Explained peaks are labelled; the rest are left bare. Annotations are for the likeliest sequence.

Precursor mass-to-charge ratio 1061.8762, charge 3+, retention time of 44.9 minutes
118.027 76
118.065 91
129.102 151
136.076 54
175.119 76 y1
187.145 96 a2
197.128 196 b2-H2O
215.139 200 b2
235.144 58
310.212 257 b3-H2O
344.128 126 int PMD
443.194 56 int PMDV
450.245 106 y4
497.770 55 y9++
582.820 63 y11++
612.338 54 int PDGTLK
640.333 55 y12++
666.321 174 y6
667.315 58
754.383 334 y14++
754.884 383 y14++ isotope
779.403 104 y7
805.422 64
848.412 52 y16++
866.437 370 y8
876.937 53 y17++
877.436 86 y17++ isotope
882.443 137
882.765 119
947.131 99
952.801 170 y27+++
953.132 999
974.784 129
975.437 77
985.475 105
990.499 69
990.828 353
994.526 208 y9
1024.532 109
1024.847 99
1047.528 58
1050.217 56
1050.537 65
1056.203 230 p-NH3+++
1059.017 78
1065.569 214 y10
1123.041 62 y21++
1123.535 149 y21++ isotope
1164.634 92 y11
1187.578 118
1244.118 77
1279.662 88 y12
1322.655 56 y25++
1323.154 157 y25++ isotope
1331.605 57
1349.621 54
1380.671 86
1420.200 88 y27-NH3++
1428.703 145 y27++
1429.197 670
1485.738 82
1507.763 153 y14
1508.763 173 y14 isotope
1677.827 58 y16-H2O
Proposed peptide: ITLPDGTLKEFSEGSTPMDVAKSISEGFAR, 90%
Modifications: none
Formula: C139H223N35O48S
Calculated mass: 3182.5805 Da
Mass error: +8.2 ppm
Intensity explained: 54%
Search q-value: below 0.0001
Taxon: Cellulophaga lytica
Measured neutral mass: 3182.607 Da
Stretches of unproven order: I1-T2, P4-D5, G6-K9, E10-E13, S15-T16, P17-M18, S25-E26, G27-A29

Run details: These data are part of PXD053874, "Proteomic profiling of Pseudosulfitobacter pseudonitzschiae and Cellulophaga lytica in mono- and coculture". Species in the dataset: Cellulophaga lytica and Pseudosulfitobacter pseudonitzschiae. The study examines how coculture on agar affects the proteomes of the marine bacteria Pseudosulfitobacter pseudonitzschiae SW and Cellulophaga lytica PlyA2, which interact through microbial hitchhiking. Monocultures of each strain and cocultures were grown on rich marine agar, with four biological replicate plates per condition, and analysed by label-free shotgun proteomics. Cells harvested from RMAR agar plates, lysed in SDS/DTT buffer by sonication, digested using protein aggregation capture on microparticles; nano-LC (nLC1000) Orbitrap Exploris 480 data-dependent MS/MS, label-free quantification with MaxQuant. Experimental condition: material: cells from agar colonies; medium: RMAR agar (1.2% agar). Proteolysis: trypsin. Acquisition: HCD on Orbitrap Exploris 480.